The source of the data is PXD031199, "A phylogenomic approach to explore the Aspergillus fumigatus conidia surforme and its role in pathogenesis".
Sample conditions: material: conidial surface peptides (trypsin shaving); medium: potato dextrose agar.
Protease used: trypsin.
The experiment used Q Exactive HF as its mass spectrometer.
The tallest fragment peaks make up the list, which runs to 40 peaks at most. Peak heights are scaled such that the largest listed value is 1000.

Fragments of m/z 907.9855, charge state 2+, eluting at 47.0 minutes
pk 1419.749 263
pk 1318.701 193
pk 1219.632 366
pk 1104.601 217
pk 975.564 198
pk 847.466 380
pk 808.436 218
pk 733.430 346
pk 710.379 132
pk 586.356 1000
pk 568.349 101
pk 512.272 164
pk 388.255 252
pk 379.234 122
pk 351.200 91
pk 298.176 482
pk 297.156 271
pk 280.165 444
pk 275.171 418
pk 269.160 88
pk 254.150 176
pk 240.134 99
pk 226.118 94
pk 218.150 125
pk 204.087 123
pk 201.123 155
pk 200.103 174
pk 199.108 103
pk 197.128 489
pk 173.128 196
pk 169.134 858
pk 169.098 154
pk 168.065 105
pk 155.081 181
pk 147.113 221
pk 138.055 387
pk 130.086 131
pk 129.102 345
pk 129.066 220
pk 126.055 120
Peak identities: 147.11 = y1 +K; 218.15 = y2 +A; 275.17 = y3 +G; 388.26 = y4 +L; 586.36 = y6 +PT; 733.43 = y7 +F; 847.47 = y8 +N; 975.56 = y9 +K; 1104.60 = y10 +E; 1219.63 = y11 +D; 1318.70 = y12 +V; 1419.75 = y13 +T; 710.38 = y13 2+; 808.44 = y15 2+ +PV; 129.07 = b2 +GA; 200.10 = b3 +A; 297.16 = b4 +P; 129.10 = y1-H2O; 130.09 = y1-NH3; 201.12 = y2-NH3; 568.35 = y6-H2O; 269.16 = a4; 169.10 = int. AP; 169.13 = int. PV-CO; 197.13 = int. PV; 199.11 = int. PT; 240.13 = int. AAP; 280.17 = int. PVT-H2O; 298.18 = int. PVT; 512.27 = int. PVTVD
Peptide matches:
- GAAPVTVDEKNFPTLGAK [99%]
Chemical formula: C81H131N21O26; Monoisotopic mass: 1813.9574 Da; Precursor mass error: -0.5 ppm; Intensity explained: 84%; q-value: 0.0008; Order taken from the database: G1-A2, P13-T14